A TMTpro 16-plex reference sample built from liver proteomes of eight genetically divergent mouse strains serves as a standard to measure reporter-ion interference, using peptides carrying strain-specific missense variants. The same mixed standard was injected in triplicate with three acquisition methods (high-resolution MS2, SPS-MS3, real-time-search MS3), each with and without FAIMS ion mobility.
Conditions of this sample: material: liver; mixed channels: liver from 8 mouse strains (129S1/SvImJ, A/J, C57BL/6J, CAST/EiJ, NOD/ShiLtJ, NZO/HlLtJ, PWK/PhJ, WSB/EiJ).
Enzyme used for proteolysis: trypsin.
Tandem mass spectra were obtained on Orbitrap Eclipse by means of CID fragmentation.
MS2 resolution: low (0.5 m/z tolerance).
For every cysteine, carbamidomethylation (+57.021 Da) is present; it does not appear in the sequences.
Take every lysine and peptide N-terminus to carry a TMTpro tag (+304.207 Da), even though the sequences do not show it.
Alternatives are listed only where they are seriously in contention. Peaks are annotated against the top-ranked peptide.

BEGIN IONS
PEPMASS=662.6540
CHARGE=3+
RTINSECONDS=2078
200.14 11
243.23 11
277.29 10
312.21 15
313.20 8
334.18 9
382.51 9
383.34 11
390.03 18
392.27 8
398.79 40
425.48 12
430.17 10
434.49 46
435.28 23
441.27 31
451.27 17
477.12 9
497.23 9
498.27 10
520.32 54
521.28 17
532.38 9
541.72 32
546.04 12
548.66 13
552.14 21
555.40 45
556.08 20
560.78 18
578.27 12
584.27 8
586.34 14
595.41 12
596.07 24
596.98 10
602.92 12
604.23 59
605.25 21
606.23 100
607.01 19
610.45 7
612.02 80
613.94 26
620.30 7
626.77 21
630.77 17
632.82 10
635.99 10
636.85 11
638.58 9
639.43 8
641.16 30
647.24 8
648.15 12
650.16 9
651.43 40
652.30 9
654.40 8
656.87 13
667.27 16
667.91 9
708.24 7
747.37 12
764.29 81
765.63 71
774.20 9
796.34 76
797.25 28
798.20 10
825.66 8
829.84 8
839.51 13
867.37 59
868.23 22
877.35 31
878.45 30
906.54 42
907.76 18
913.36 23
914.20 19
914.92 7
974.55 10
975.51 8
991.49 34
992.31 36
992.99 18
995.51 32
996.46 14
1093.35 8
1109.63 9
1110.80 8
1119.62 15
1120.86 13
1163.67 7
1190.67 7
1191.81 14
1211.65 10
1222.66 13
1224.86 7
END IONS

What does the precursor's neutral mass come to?
Neutral mass: 1984.940 Da; formula: (m/z − 1.00728) × 3.

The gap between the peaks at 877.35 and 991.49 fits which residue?
Subtraction gives 114.14, which matches the residue mass of asparagine (N) (114.04).

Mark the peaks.
312.21: y2 | 441.27: y3 | 604.23: y4 | 764.29: y5 | 877.35: y6 | 991.49: y7 | 1190.67: y9 | 596.07: y9++ | 392.27: b1 | 520.32: b2 | 667.27: b3 | 796.34: b4 | 867.37: b5 | 995.51: b6 | 498.27: b6++ | 555.40: b7++ | 1222.66: b8 | 612.02: b8++ | 906.54: b12++ | 602.92: b8-H2O++ | 656.87: precursor-H2O+++ | 521.28: b2 isotope | 605.25: y4 isotope | 797.25: b4 isotope | 868.23: b5 isotope | 996.46: b6 isotope

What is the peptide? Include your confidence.
1. SQFEAQNICYEHR | very strong